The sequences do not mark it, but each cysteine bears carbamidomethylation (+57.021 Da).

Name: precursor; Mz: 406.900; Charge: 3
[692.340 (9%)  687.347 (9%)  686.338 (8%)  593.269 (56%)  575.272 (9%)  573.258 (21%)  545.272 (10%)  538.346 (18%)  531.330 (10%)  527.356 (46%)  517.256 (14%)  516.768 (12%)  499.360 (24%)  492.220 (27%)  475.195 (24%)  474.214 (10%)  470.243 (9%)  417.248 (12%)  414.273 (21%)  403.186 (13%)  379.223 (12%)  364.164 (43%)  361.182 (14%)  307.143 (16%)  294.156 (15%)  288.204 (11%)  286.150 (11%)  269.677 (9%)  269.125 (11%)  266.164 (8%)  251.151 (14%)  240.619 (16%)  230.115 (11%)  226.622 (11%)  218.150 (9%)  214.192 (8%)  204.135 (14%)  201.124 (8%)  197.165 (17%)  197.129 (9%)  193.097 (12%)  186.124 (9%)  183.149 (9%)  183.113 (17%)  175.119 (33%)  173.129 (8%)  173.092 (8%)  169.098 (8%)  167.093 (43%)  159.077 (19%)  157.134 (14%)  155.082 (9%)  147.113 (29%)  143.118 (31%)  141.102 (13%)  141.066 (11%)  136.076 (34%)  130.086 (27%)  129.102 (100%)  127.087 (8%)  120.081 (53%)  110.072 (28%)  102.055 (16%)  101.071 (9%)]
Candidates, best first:
- KITAIVTQGCK | near certain
Modified residues: only the fixed ones | Formula: C52H95N15O16S | Calculated mass: 1217.6802 Da | Bond coverage: 7 of 10 | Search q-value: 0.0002 | Precursor neutral mass: 1217.678 Da | Residues the ladder does not order: K1-A4
Identified fragments:
* 101.071 = imm Q
* 129.102 = y1-H2O
* 130.086 = y1-NH3
* 147.113 = y1
* 214.192 = a2
* 307.143 = y2
* 364.164 = y3
* 414.273 = b4
* 474.214 = y4-H2O
* 475.195 = y4-NH3
* 492.220 = y4
* 499.360 = a5
* 527.356 = b5
* 593.269 = y5
* 692.340 = y6

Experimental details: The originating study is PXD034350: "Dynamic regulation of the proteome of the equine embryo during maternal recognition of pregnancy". The biological source of the sample is Equus caballus. Sample conditions: material: embryo (conceptus). The peptides result from digestion with trypsin. The instrument was Q Exactive HF, and the fragmentation method was HCD.